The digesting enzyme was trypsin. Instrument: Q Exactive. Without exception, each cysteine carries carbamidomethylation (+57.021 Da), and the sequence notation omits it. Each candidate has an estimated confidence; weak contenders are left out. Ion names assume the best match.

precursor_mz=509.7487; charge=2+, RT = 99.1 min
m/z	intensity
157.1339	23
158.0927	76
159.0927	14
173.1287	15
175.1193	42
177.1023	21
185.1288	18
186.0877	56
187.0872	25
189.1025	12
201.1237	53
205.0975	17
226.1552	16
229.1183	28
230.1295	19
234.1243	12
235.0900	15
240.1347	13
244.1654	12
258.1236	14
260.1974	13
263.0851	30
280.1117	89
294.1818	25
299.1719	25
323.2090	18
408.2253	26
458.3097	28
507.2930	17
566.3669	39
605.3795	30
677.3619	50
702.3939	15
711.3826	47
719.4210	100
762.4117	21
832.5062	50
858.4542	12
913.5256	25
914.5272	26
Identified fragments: 294.1818 [y2 +FK], 408.2253 [y3 +N], 507.2930 [y4 +V], 711.3826 [y6 +GF], 858.4542 [y7 +F], 280.1117 [a2]
Best candidate: CFGFVNFK
Confidence: very high, 99%
Mods: only the fixed ones | Formula: C49H67N11O11S | Intensity explained: 18% | Bond coverage: 5 of 7 | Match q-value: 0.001 | Observed mass: 1017.483 Da